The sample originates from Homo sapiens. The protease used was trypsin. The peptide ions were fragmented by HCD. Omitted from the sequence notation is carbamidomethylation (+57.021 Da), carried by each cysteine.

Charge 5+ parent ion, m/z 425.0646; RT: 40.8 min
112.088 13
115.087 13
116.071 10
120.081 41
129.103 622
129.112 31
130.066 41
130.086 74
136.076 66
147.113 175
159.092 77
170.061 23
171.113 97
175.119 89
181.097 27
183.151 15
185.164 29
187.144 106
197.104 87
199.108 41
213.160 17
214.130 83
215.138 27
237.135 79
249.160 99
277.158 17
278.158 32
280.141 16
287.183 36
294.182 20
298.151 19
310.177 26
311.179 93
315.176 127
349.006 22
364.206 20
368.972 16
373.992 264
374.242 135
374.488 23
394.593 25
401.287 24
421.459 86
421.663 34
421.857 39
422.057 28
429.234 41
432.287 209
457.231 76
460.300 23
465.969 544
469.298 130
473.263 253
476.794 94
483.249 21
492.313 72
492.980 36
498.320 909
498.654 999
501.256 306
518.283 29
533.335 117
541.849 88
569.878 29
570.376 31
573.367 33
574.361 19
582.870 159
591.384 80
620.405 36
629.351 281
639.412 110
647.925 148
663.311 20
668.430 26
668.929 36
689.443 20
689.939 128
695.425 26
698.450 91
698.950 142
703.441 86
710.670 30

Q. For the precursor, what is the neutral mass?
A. 2120.287 Da, from (m/z − 1.00728) × 5.

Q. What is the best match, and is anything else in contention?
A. GRTWKPTLVILRINRAAR
Confidence: 99%

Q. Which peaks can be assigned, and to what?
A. 175.119: y1 | 541.849: y9++ | 591.384: y10++ | 394.593: y10+++ | 647.925: y11++ | 432.287: y11+++ | 698.450: y12++ | 465.969: y12+++ | 498.320: y13+++ | 214.130: b2 | 315.176: b3 | 501.256: b4 | 629.351: b5 | 476.794: y8-NH3++ | 533.335: y9-NH3++ | 582.870: y10-NH3++ | 639.412: y11-NH3++ | 689.443: y12-H2O++ | 689.939: y12-NH3++ | 197.104: b2-NH3 | 298.151: b3-NH3 | 483.249: b4-H2O | 287.183: a3 | 473.263: a4 | 421.459: prec-H2O^5 | 421.663: prec-NH3^5 | 171.113: int. PT-CO | 181.097: int. PT-H2O | 185.164: int. LV-CO | 187.144: int. TL-CO | 199.108: int. PT | 213.160: int. LV | 215.138: int. TL | 112.088: immonium R-NH3 | 129.112: immonium R | 159.092: immonium W | 498.654: y13+++ isotope | 698.950: y12++ isotope

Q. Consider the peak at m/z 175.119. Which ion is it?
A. The peak at m/z 175.119 is assigned to y1, which represents the last residue (R), charge 1+.

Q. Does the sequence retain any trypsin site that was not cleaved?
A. It contains 3, located after R2, R12 and R15.

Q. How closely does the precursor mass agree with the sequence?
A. m/z calculated: 425.0634. Resulting error: +2.8 ppm.